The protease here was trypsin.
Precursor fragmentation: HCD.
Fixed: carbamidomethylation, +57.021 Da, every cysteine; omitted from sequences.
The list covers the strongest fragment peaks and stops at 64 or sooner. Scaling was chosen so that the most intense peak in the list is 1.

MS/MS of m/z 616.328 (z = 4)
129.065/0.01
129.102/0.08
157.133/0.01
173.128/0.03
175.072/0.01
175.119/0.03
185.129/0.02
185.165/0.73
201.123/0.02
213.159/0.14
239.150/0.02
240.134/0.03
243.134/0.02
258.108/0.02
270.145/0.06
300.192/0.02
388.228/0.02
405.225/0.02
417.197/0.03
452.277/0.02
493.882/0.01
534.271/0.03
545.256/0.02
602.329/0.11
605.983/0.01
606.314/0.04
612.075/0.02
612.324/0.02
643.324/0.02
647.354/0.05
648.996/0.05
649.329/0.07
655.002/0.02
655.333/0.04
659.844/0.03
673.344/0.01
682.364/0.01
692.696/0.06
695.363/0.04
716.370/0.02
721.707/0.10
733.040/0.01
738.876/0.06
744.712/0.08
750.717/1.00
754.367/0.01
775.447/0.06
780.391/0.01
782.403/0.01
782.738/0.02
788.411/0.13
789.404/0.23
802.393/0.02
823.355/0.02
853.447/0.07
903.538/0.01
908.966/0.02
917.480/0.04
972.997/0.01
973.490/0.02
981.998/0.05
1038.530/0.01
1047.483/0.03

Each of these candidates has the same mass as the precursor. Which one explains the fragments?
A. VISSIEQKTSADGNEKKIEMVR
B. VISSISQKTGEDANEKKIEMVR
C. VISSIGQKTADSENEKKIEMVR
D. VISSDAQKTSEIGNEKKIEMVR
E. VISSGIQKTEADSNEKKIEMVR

The answer is A. Matched b and y ions per candidate: 26 for A, 19 for B, 19 for C, 18 for D and 17 for E.

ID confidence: near certain
Labelled peaks: 175.119 y1+ | 405.225 y3+ | 534.271 y4+ | 647.354 y5+ | 775.447 y6+ | 388.228 y6++ | 903.538 y7+ | 452.277 y7++ | 602.329 y10++ | 659.844 y11++ | 695.363 y12++ | 738.876 y13++ | 789.404 y14++ | 853.447 y15++ | 917.480 y16++ | 981.998 y17++ | 655.002 y17+++ | 1038.530 y18++ | 692.696 y18+++ | 721.707 y19+++ | 750.717 y20+++ | 788.411 y21+++ | 213.159 b2+ | 300.192 b3+ | 780.391 b15++ | 605.983 b17+++ | 908.966 y16-NH3++ | 972.997 y17-H2O++ | 973.490 y17-NH3++ | 185.165 a2+ | 612.075 precursor-NH3++++ | 173.128 int(IS-CO) | 175.072 int(SS) | 201.123 int(IS) | 243.134 int(IE) | 258.108 int(EQ) | 417.197 int(SSIE) | 612.324 precursor-NH3++++ isotope | 655.333 y17+++ isotope